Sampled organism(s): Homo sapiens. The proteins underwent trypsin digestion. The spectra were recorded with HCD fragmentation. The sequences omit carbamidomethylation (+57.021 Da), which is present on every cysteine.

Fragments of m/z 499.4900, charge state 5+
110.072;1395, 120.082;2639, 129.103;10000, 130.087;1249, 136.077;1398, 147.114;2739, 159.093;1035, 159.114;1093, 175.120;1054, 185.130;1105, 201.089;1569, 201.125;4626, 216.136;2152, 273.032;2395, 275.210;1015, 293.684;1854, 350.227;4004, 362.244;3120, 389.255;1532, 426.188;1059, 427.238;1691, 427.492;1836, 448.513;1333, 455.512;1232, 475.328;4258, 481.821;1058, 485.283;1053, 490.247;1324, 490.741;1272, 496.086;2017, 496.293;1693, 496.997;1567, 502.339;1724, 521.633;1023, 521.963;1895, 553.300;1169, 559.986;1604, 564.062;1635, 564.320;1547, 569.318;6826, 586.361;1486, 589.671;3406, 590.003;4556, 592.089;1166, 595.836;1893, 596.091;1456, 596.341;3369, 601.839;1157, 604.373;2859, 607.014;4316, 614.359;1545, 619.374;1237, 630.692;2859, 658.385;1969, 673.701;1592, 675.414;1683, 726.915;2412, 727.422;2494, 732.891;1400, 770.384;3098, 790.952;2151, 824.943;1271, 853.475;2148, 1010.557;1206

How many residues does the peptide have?
A total of 21 residues.

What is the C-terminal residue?
Lysine, i.e. K.

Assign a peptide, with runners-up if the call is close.
  LKKDEISVQHIREELAELSKK (0.99)

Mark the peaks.
110.07 [H immonium]; 129.10 [y1-H2O]; 130.09 [y1-NH3]; 147.11 [y1]; 159.11 [y4+++]; 185.13 [int. LA]; 201.09 [int. AE]; 201.13 [int. IS]; 216.14 [int. SK]; 275.21 [y2]; 293.68 [y5-H2O++]; 362.24 [y3]; 475.33 [y4]; 496.09 [p-NH3^5]; 569.32 [b14+++]; 586.36 [y5-H2O]; 589.67 [y15+++]; 590.00 [y15+++ 13C]; 596.34 [b5-H2O]; 601.84 [y10++]; 604.37 [y5]; 607.01 [b15+++]; 614.36 [b5]; 630.69 [b16+++]; 658.39 [y11++]; 673.70 [b17+++]; 675.41 [y6]; 726.92 [y12++]; 727.42 [y12++ 13C]; 790.95 [y13++]; 853.48 [b14++]

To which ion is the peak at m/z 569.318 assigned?
The peak at m/z 569.318 comes from b14+++, that is, the first 14 residues (LKKDEISVQHIREE), charge 3+.

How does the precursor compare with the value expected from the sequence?
The computed m/z is 499.4865; the error is therefore +7.0 ppm.